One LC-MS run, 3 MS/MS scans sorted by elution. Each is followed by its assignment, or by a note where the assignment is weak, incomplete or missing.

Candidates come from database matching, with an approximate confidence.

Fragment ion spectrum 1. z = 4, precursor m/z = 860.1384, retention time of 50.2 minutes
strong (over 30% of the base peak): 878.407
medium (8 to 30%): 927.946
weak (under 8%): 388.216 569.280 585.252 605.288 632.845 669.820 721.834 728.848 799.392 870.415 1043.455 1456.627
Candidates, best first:
#1 VKAS[Phospho]PITNDGEDEFVPSDGLDKDEYTFSPGK: 0.80
#2 VKASPIT[Phospho]NDGEDEFVPSDGLDKDEYTFSPGK: 0.10
Same sequence; the site is what is uncertain.
Labelled peaks for the leading candidate:
* 388.216 = y4
* 605.288 = b12-H3PO4++
* 669.820 = b13-H3PO4++
* 728.848 = y13++
* 799.392 = y7
* 878.407 = y16++
* 927.946 = y17++
* 1043.455 = y9

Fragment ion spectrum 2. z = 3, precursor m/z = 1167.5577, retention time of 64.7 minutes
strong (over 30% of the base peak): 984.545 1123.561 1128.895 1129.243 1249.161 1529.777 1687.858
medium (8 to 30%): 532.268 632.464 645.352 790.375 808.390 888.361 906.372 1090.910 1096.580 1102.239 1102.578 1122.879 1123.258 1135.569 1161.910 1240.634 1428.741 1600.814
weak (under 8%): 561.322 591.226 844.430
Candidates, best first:
#1 EVSS[Phospho]RPST[Phospho]PGLSVVSGISATSEDIPNKIEDLR: 0.25
#2 EVS[Phospho]SRPST[Phospho]PGLSVVSGISATSEDIPNKIEDLR: 0.25
#3 EVSSRPS[Phospho]T[Phospho]PGLSVVSGISATSEDIPNKIEDLR: 0.15
#4 EVS[Phospho]S[Phospho]RPSTPGLSVVSGISATSEDIPNKIEDLR: 0.05
Same sequence; the site is what is uncertain.
Labelled peaks for the leading candidate:
* 532.268 = y4
* 645.352 = y5
* 844.430 = y15++
* 906.372 = b8-H3PO4
* 984.545 = y8
* 1240.634 = y24-NH3++
* 1249.161 = y24++
* 1428.741 = y12
* 1529.777 = y13
* 1600.814 = y14
* 1687.858 = y15

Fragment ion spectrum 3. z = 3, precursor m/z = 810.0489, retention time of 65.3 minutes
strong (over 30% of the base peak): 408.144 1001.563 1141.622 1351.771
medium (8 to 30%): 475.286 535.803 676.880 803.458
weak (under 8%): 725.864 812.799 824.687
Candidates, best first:
#1 DYEIESQNPLAS[Phospho]PTNTLLGSAK: 0.90
Mods: phosphorylation on S12
Labelled peaks:
* 408.144 = b3
* 475.286 = y5
* 535.803 = y11-H3PO4++
* 803.458 = y8
* 1001.563 = y10
* 1141.622 = y12-H3PO4
* 1351.771 = y14-H3PO4

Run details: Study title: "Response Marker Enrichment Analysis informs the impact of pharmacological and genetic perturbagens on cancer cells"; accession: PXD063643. Origin (species): Homo sapiens. This study builds and validates an enrichment method, Response Marker Enrichment Analysis, for inferring the effects of drugs on cancer cells from proteomics data. In this phosphoproteomics set, three acute myeloid leukaemia cell lines (P31/FUJ, MV4-11, HL-60) were treated with cytarabine for 2, 6 or 24 hours or left as controls, in triplicate, to build compound activity marker signatures. Recorded for this sample: strain: HL-60; material: acute myeloid leukaemia cell line cells; health: acute myeloid leukaemia; treatment: cytarabine; dose: 2 µM; time: 6 h; extract: phosphopeptide enrichment (TiO2). Protein digestion was performed with trypsin. The instrument was Q Exactive.